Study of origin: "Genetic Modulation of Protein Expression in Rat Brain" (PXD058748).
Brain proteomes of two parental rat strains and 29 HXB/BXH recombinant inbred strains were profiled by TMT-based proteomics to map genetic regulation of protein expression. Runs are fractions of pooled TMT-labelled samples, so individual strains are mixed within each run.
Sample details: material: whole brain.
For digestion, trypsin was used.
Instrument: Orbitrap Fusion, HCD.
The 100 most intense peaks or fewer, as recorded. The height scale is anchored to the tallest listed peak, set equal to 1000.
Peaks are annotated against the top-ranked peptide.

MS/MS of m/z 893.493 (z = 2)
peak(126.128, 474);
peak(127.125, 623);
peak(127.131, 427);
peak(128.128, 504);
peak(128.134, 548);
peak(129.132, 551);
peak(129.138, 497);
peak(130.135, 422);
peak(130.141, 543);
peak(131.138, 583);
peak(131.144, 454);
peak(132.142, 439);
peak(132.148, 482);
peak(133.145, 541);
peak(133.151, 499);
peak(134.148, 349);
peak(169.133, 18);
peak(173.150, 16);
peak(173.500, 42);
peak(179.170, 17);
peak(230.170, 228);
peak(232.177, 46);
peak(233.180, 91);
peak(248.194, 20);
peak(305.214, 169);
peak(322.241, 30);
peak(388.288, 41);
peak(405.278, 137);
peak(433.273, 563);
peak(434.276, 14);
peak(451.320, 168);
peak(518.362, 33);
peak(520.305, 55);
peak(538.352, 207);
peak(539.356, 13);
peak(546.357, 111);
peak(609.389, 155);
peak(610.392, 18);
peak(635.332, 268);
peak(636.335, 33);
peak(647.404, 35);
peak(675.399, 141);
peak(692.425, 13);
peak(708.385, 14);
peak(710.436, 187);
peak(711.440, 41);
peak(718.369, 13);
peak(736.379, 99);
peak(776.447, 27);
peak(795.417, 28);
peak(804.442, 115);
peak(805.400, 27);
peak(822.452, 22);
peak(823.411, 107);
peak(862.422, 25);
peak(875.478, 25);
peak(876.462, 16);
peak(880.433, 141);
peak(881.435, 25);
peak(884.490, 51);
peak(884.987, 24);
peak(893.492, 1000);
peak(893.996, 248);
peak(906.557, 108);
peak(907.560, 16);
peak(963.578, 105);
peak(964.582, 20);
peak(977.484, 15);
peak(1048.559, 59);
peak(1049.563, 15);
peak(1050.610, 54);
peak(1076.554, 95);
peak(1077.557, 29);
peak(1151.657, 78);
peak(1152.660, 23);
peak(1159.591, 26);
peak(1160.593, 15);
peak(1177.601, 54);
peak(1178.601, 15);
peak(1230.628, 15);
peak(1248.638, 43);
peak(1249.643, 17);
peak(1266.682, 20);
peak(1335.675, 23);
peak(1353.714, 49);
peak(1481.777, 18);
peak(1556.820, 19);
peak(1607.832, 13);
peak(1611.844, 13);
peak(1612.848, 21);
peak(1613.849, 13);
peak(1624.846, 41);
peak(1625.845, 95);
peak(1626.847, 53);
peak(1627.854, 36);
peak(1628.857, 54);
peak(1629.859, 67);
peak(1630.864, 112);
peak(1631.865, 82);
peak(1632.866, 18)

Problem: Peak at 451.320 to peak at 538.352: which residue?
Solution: Delta = 87.032; match: serine (S) (residue mass 87.032).

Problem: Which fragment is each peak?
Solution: y1 +K[+304.2071] at 451.32; y2 +S at 538.35; y3 +A at 609.39; y4 +T at 710.44; y6 +PV at 906.56; y7 +G at 963.58; y8 +S at 1050.61; y9 +T at 1151.66; y10 +D at 1266.68; y11 +S at 1353.71; b1 +[+304.2071]-Q at 433.27; b2 +S at 520.31; b3 +D at 635.33; b4 +T at 736.38; b5 +S at 823.41; b6 +G at 880.43; b7 +P at 977.48; b8 +V at 1076.55; b9 +T at 1177.60; b10 +A at 1248.64; b11 +S at 1335.68; y4-H2O at 692.43; b4-H2O at 718.37; b5-H2O at 805.40; b6-H2O at 862.42; b9-H2O at 1159.59; b10-H2O at 1230.63; a1 at 405.28; a4 at 708.39; a5 at 795.42; a8 at 1048.56; precursor-H2O++ at 884.49; precursor++ at 893.49; whole tag at 305.21; reporter at 126.13; reporter at 127.13; reporter at 127.13; reporter at 128.13; reporter at 128.13; reporter at 129.13; reporter at 129.14; reporter at 130.14; reporter at 130.14; reporter at 131.14; reporter at 131.14; reporter at 132.14; reporter at 132.15; reporter at 133.15; reporter at 133.15; reporter at 134.15; b1 13C at 434.28; y2 13C at 539.36; y3 13C at 610.39; b3 13C at 636.34; y4 13C at 711.44; b6 13C at 881.44; precursor-H2O++ 13C at 884.99; precursor++ 13C at 894.00; y6 13C at 907.56; y7 13C at 964.58; a8 13C at 1049.56; b8 13C at 1077.56; y9 13C at 1152.66; b9-H2O 13C at 1160.59; b9 13C at 1178.60; b10 13C at 1249.64

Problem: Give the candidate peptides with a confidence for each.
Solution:
#1 [+304.2071]-QSDTSGPVTASK[+304.2071] (prob. 99%)

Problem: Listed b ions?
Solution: b1, b2, b3, b4, b5, b6, b7, b8, b9, b10 and b11.

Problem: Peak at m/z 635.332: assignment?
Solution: That's b3 at m/z 635.332, in other words the first 3 residues (QSD), charge 1+.